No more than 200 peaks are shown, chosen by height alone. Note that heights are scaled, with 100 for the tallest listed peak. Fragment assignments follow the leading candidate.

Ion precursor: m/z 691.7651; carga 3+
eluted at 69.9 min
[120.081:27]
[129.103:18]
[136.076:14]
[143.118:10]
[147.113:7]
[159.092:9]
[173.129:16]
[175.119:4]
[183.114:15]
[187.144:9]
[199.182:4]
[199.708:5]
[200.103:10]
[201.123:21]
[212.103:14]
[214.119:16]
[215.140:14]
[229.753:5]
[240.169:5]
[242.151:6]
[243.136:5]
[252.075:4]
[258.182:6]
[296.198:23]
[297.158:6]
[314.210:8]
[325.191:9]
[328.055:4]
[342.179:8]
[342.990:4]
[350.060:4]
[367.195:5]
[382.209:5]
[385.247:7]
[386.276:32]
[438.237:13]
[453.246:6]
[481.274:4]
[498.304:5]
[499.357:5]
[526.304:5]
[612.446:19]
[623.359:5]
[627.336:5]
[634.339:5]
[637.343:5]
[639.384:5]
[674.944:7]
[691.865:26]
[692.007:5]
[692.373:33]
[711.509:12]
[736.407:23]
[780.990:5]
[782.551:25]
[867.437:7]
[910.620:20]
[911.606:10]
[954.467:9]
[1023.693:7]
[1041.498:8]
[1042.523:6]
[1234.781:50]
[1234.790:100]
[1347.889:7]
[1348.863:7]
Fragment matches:
  129.103 y1-H2O
  147.113 y1
  173.129 a2
  183.114 b2-H2O
  187.144 internal TI-CO
  200.103 internal AQ
  201.123 b2
  212.103 internal PN
  214.119 internal GGV
  215.140 internal TI
  240.169 internal PK(+14.02)
  242.151 internal IQ
  296.198 b3-H2O
  314.210 b3
  342.179 internal QGGV
  385.247 b4
  386.276 y3
  453.246 internal PNIQ
  499.357 y4
  612.446 y5
  627.336 b7
  711.509 y6
  780.990 y15 2+
  782.551 y7
  910.620 y8
  1023.693 y9
  1234.790 y11
  1347.889 y12
Candidate peptides:
* VTIAQGGVLPNIQAVLLPK(+14.02)K (probable, 85%)
* something else (outside chance, 15%)
Elemental formula: C96H169N25O25; Theoretical neutral mass: 2072.2721 Da; Error: +0.6 ppm; Explained intensity: 54%; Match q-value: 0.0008; Measured neutral mass: 2072.273 Da; Residues the ladder does not order: V1-T2, P10-N11, P18-K19

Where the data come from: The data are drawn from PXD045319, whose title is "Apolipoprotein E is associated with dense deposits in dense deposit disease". Sample origin: Homo sapiens. The study compares the glomerular proteome of two forms of C3 glomerulopathy, dense deposit disease and C3 glomerulonephritis, to explain why deposits appear dense only in dense deposit disease. Glomeruli were laser-microdissected from kidney biopsies of patient cases and controls and analysed by label-free LC-MS/MS. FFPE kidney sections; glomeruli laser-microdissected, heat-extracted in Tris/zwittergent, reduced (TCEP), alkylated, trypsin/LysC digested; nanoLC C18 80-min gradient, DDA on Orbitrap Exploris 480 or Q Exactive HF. Conditions of this sample: material: laser-microdissected glomeruli (FFPE kidney biopsy). Proteins were cut into peptides with trypsin.